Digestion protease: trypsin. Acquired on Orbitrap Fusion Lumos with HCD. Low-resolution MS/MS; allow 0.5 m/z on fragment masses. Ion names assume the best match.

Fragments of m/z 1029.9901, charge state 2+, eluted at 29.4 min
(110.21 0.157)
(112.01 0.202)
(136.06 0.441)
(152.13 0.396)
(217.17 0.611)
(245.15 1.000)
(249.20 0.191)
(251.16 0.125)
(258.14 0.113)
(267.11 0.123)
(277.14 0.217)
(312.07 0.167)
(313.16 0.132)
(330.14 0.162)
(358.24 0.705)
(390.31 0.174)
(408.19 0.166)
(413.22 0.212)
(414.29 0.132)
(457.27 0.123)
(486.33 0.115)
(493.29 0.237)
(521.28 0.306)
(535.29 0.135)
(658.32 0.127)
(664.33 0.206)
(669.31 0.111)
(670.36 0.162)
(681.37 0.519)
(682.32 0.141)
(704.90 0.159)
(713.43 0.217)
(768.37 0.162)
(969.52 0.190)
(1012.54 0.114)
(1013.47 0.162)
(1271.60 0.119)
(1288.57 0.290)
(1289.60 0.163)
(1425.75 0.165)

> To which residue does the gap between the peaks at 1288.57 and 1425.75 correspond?
With a residue mass of 137.06, histidine (H) matches the gap of 137.18.

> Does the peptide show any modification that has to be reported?
Negative.

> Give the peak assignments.
110.21,imm(H)
136.06,imm(Y)
217.17,a2
245.15,b2
258.14,y2-H2O
330.14,a3
358.24,b3
413.22,y3
493.29,a4
521.28,b4
664.33,y6-NH3
681.37,y6
682.32,y6 iso1
713.43,y13²⁺
768.37,y7
969.52,y9
1271.60,y12-NH3
1288.57,y12
1289.60,y12 iso1
1425.75,y13

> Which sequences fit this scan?
- MIIYLHGFDSNSPGNHEK (near certain, 99%)